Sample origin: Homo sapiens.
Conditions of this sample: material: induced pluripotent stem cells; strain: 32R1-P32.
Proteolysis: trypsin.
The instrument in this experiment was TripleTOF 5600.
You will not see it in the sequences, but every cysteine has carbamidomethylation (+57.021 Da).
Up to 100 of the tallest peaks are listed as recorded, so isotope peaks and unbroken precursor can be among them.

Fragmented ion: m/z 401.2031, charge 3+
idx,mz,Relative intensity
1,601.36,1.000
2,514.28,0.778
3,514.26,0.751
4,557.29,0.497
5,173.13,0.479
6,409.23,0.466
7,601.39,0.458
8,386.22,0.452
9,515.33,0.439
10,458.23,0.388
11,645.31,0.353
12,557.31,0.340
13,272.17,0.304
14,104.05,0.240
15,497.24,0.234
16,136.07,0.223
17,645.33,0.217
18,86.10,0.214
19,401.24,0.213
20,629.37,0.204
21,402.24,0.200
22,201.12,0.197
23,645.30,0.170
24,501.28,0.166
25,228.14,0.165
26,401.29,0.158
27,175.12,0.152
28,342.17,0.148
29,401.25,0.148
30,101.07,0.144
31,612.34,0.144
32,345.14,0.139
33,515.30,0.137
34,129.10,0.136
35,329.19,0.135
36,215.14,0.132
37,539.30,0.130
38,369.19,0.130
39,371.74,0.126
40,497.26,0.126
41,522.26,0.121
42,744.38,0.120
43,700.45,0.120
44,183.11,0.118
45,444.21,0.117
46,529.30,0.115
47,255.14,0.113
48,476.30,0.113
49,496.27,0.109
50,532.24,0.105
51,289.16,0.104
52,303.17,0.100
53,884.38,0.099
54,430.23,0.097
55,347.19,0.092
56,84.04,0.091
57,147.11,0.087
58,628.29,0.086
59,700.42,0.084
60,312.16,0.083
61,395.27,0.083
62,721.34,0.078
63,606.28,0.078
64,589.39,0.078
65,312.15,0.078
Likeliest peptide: LTDQVMQNPR, 0.99
Modifications: none
Monoisotopic mass: 1200.5921 Da
Mass error: -3.9 ppm
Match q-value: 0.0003
Protein's organism: Homo sapiens
Neutral mass: 1200.587 Da
Identified fragments: 84.04 is Q-NH3 immonium, 86.10 is L/I immonium, 101.07 is Q immonium, 104.05 is M immonium, 215.14 is b2, 255.14 is y2-NH3, 272.17 is y2, 312.15 is b3-H2O, 345.14 is int. TDQ, 369.19 is y3-NH3, 386.22 is y3, 430.23 is a4, 444.21 is int. TDQV, 458.23 is b4, 497.24 is y4-NH3, 514.28 is y4, 557.29 is b5, 628.29 is y5-NH3, 645.31 is y5, 744.38 is y6